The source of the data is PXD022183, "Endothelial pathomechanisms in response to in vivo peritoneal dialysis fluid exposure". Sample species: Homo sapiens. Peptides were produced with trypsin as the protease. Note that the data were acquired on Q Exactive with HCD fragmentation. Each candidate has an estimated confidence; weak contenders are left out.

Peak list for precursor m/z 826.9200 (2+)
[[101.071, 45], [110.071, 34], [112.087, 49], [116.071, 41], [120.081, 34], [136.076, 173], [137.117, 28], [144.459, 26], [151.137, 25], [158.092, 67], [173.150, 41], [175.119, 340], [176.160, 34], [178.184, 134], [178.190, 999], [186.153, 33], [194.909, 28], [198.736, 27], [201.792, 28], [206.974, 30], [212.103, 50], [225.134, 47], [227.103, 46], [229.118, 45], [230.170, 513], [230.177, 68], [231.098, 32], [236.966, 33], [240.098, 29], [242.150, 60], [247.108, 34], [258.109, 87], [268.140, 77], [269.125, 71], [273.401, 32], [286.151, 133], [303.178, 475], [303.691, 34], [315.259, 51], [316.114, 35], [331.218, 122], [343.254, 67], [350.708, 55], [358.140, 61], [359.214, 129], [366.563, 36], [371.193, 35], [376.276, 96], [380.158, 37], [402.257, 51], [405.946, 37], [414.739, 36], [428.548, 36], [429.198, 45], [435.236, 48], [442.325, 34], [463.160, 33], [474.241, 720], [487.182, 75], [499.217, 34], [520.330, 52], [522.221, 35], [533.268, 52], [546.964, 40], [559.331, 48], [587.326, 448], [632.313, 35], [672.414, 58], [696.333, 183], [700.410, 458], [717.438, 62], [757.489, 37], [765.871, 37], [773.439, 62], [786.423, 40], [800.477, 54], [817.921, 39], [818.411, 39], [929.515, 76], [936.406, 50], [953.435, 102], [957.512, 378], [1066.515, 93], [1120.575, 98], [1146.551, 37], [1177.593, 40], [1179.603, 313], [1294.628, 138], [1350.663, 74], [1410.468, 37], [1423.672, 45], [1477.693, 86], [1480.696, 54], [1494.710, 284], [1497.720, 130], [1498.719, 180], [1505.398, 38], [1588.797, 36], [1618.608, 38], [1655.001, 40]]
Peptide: (tmt)-EDLLQEYTEQR, secure, 99%
PTMs: a TMT 6/10/11-plex tag on the N-terminus
Mass error: -0.1 ppm
Cleavages seen: 8 of 10
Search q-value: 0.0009
Source protein: Supervillin (SVIL, O95425)
Observed mass: 1651.825 Da
Stretches of unproven order: Q5-E6, T8-E9
Ion assignments: 101.071 is imm Q, 112.087 is imm R-NH3, 136.076 is imm Y, 158.092 is y1-NH3, 175.119 is y1, 229.118 is int. DL, 230.170 is tag ion, 231.098 is int. TE, 240.098 is int. QE-H2O, 242.150 is int. LQ, 258.109 is int. QE, 286.151 is y2-NH3, 303.178 is y2, 331.218 is a1, 359.214 is b1, 371.193 is int. LQE, 474.241 is b2, 522.221 is int. QEYT, 533.268 is y4, 559.331 is a3, 587.326 is b3, 672.414 is a4, 696.333 is y5, 700.410 is b4, 817.921 is prec-H2O^2, 818.411 is prec-NH3^2, 929.515 is a6, 936.406 is y7-NH3, 953.435 is y7, 957.512 is b6, 1066.515 is y8, 1120.575 is b7, 1179.603 is y9, 1294.628 is y10, 1350.663 is b9